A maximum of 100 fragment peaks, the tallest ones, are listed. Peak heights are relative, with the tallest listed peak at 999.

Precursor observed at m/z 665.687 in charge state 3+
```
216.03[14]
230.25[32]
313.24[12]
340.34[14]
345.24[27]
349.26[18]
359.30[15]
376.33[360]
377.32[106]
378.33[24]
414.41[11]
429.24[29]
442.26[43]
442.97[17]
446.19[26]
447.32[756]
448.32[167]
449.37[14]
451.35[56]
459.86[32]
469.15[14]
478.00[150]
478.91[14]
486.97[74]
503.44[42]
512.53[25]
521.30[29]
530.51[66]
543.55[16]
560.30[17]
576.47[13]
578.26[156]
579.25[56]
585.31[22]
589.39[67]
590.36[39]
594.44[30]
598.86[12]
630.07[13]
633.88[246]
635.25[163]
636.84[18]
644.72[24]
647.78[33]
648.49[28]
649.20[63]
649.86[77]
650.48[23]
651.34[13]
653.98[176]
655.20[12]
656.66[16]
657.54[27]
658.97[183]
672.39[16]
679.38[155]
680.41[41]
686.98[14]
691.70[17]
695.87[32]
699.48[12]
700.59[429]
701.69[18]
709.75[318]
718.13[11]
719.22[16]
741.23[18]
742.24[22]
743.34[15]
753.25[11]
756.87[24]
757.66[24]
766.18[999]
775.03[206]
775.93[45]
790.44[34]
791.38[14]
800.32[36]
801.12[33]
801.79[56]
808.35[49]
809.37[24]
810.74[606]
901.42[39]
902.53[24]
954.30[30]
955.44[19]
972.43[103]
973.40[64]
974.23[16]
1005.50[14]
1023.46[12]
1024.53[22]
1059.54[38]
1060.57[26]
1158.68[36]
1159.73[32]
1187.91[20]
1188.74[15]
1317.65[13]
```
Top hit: (+229.16)-LAEEQTASQETMAK(+229.16)
Assignment confidence: 0.99
Modifications: a TMT 6/10/11-plex tag on the N-terminus and a TMT 6/10/11-plex tag on K14 | Chemical formula: C78[13C]8H145N19[15N]2O30S | Theoretical neutral mass: 1994.0396 Da | Intensity explained: 71% | Cleavages seen: 9 of 13 | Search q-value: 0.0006 | Species: Paratrimastix pyriformis
Marked peaks: 376.33: y1, 377.32: y1 isotope, 429.24: y2-H2O, 447.32: y2, 448.32: y2 isotope, 478.00: b7-H2O++, 486.97: b7++, 512.53: y7++, 530.51: b8++, 578.26: y3, 579.25: y3 isotope, 594.44: b9++, 658.97: b10++, 679.38: y4, 680.41: y4 isotope, 700.59: b11-H2O++, 709.75: b11++, 766.18: b12-H2O++, 775.03: b12++, 790.44: y5-H2O, 791.38: y5-H2O isotope, 800.32: b5, 808.35: y5, 809.37: y5 isotope, 810.74: b13++, 901.42: b6, 902.53: b6 isotope, 972.43: b7, 973.40: b7 isotope, 1059.54: b8, 1060.57: b8 isotope

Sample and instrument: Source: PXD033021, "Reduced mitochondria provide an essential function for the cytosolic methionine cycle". Material from Paratrimastix pyriformis was analysed. The sample: material: cells; tmt channels: differential centrifugation subcellular fractions (LOPIT). Protease: trypsin. Acquisition details: instrument Orbitrap Fusion, fragmentation CID. MS2 resolution: low (0.5 m/z tolerance).